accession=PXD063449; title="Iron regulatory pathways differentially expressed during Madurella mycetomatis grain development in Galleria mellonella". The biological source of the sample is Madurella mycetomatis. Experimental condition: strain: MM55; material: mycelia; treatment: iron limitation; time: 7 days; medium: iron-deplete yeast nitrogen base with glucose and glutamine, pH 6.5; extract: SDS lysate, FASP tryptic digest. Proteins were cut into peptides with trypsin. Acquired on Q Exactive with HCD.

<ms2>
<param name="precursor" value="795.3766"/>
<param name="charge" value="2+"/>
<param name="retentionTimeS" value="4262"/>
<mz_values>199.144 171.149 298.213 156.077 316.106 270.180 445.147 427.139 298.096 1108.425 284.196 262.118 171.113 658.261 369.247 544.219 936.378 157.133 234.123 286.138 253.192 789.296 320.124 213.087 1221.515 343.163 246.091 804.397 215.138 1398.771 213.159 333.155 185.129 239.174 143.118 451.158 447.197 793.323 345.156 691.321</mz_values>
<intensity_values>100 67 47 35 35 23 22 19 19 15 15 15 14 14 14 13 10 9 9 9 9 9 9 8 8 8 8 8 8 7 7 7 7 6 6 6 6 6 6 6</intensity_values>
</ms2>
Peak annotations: 199.144 -> b2+, 171.149 -> a2+, 298.213 -> b3+, 156.077 -> y1+, 316.106 -> y2+, 270.180 -> internal VVA, 445.147 -> y3+, 427.139 -> y3-H2O+, 298.096 -> y2-H2O+, 1108.425 -> y9+, 284.196 -> internal VAI, 171.113 -> internal VA, 658.261 -> y5+, 369.247 -> b4+, 544.219 -> y4+, 936.378 -> y7+, 157.133 -> internal AI-CO, 286.138 -> internal IGD, 789.296 -> y6+, 320.124 -> internal GDF, 1221.515 -> y10+, 343.163 -> internal NVE, 246.091 -> internal MN, 185.129 -> internal AI, 143.118 -> internal VA-CO
Proposed sequence: VVVAIGDFMNVEC(+57.02)H
ID confidence: 99%
PTMs: carbamidomethylation on C13 | Formula: C69H108N18O21S2 | Monoisotopic mass: 1588.7378 Da | Mass error: +0.5 ppm | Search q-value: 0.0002 | Cleavage: one end was not made by the enzyme | Stretches of unproven order: G6-D7